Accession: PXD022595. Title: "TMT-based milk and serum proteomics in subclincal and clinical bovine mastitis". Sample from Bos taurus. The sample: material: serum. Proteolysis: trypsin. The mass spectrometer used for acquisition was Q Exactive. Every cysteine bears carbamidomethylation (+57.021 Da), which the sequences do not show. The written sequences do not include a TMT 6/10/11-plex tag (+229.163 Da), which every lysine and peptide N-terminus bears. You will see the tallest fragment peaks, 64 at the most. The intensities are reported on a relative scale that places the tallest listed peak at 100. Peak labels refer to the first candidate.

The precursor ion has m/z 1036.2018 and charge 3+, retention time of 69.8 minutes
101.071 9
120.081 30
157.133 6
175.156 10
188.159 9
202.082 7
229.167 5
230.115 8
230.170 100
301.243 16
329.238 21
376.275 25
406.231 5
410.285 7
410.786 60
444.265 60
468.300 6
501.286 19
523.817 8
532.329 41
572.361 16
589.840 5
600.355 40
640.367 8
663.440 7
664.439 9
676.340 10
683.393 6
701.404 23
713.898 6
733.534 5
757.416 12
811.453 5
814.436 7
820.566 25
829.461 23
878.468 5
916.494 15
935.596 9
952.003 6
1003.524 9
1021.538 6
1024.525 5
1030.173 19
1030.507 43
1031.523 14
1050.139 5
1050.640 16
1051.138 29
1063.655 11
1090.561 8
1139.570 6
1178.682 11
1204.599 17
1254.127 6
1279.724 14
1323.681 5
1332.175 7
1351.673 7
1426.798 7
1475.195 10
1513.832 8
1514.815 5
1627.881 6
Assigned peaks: y1+ +K = 376.275, y2+ +K = 733.534, y3+ +S = 820.566, y3++ = 410.786, y4+ +D = 935.596, y4++ = 468.300, y5+ +Q = 1063.655, y5++ = 532.329, y6+ +D = 1178.682, y6++ = 589.840, y7+ +T = 1279.724, y7++ = 640.367, y8+ +F = 1426.798, y8++ = 713.898, y9+ +S = 1513.832, y9++ = 757.416, y10+ +N = 1627.881, y10++ = 814.436, y11++ +Q = 878.468, y12++ +F = 952.003, y16++ = 1139.570, y18++ +TQ = 1254.127, y20++ +GV = 1332.175, b1+ +V = 329.238, b2+ +D = 444.265, b3+ +G = 501.286, b4+ +V = 600.355, b5+ +T = 701.404, b6+ +Q = 829.461, b7+ +S = 916.494, b8+ +S = 1003.524, b9+ +S = 1090.561, b10+ +N = 1204.599, b11+ +F = 1351.673, y5-NH3++ = 523.817, b5-H2O+ = 683.393, b6-H2O+ = 811.453, a1+ = 301.243, a4+ = 572.361, a11+ = 1323.681, SN internal = 202.082, TQ internal = 230.115, imm(Q) = 101.071, imm(F) = 120.081, tag ion = 230.170
Suggested sequence: VDGVTQSSSNFQNSFTDQDSKK (prob. 99%)
PTMs: only the fixed ones | Precursor mass error: +0.4 ppm | Share of listed intensity explained: 77% | Bond coverage: 21 of 21 | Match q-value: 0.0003 | Precursor neutral mass: 3105.584 Da